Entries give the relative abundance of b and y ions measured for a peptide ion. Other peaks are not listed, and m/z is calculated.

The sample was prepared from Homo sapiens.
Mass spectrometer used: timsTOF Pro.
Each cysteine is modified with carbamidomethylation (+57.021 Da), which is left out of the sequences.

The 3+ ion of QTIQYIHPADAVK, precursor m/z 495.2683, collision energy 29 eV
230.11 56 b2
300.67 76 y6++
317.22 32 y3
343.20 19 b3
369.20 63 y7++
432.25 79 y4
471.26 33 b4
503.28 60 y5
507.27 75 y9++
584.29 21 b10++
600.34 100 y6
619.81 54 b11++
627.85 50 y11++
634.32 41 b5
737.39 87 y7
747.40 66 b6
850.48 32 y8
884.46 46 b7
1013.54 65 y9

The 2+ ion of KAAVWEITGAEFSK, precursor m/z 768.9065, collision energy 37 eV
234.14 49 y2
271.18 35 b3
370.24 89 b4
381.21 32 y3
510.26 38 y4
556.32 37 b5
581.29 25 y5
638.31 64 y6
685.37 23 b6
739.36 100 y7
798.45 58 b7
852.45 30 y8
899.50 45 b8
956.52 21 b9
981.49 32 y9
1027.56 15 b10
1156.60 23 b11
1167.57 38 y10
1266.64 11 y11
1303.67 10 b12
1337.67 15 y12
1390.70 16 b13
1408.71 27 y13

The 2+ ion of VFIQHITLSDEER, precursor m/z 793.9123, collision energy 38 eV
247.14 47 b2
304.16 39 y2
360.23 19 b3
433.20 47 y3
488.29 53 b4
548.23 19 y4
625.35 66 b5
635.26 51 y5
738.43 44 b6
748.35 46 y6
839.48 21 b7
849.39 100 y7
952.56 39 b8
962.48 70 y8
1099.54 49 y9
1154.62 4 b10
1227.60 29 y10
1283.66 35 b11
1340.68 4 y11

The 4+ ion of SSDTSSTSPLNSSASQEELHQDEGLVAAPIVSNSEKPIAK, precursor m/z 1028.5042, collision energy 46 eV
391.15 76 b4
478.18 100 b5
641.87 71 y12++
753.29 64 b8
772.46 44 y7
886.50 79 y8
973.53 62 y9
1077.47 83 b11
1282.74 45 y12
1294.57 74 b25++
1574.79 15 y30++

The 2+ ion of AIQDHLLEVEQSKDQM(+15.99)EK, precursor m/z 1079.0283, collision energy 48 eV
423.19 15 y3
551.25 68 y4
565.27 96 b5
666.28 100 y5
678.36 75 b6
791.44 61 b7
881.40 13 y7
920.48 28 b8
1009.46 73 y8
1019.55 89 b9
1138.50 92 y9
1237.57 39 y10
1366.62 36 y11

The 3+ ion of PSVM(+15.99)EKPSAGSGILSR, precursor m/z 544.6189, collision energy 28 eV
262.15 70 y2
284.16 12 b3
375.24 81 y3
393.20 41 b7++
431.20 26 b4
436.71 41 b8++
472.23 40 b9++
472.76 80 y10++
488.32 16 y4
536.81 24 y11++
544.26 45 b11++
545.34 49 y5
560.24 18 b5
572.77 18 b12++
601.33 31 y12++
632.37 100 y6
674.85 42 y13++
688.33 31 b6
689.39 88 y7
724.38 41 y14++
760.43 22 y8
767.90 38 y15++
847.46 68 y9
872.42 15 b8
944.52 66 y10
1072.61 14 y11
1144.53 16 b12
1201.65 5 y12

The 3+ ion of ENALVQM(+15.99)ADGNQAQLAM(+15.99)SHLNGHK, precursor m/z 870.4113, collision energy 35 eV
244.09 27 b2
284.17 16 y2
315.13 43 b3
341.19 25 y3
396.71 33 y7++
428.21 55 b4
455.24 18 y4
470.23 21 y8++
505.75 25 y9++
527.28 100 b5
562.29 44 y10++
568.32 10 y5
626.32 14 y11++
655.34 64 b6
661.84 48 y12++
705.38 21 y6
725.86 19 y13++
792.41 5 y7
802.38 5 b7
811.40 23 y15++
868.91 23 y16++
873.41 22 b8
904.43 79 y17++
939.45 15 y8
977.95 33 y18++
988.44 11 b9
1010.48 25 y9
1021.46 36 b19++
1041.98 83 y19++
1078.00 28 b20++
1091.51 38 y20++
1123.57 9 y10
1148.05 27 y21++
1183.57 18 y22++
1358.60 11 b13
1450.72 11 y13

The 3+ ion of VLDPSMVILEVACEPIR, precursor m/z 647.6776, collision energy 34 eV
385.26 36 y3
422.72 90 y7++
514.30 55 y4
643.31 79 b6
674.33 100 y5
715.38 9 y12++
742.38 82 b7
745.37 98 y6
844.43 59 y7
855.46 40 b8
968.55 18 b9
973.48 46 y8
1086.56 47 y9
1097.59 50 b10
1199.65 49 y10

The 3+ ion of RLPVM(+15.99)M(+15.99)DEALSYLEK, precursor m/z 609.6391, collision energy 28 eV
270.19 35 b2
276.16 24 y2
307.18 100 b5++
380.70 91 b6++
389.24 23 y3
438.21 62 b7++
466.31 74 b4
502.73 8 b8++
538.25 56 b9++
613.35 25 b5
639.33 58 y5
681.30 44 y11++
752.42 27 y6
823.46 41 y7
875.41 40 b7
952.50 37 y8
1004.45 12 b8
1067.53 63 y9
1075.49 35 b9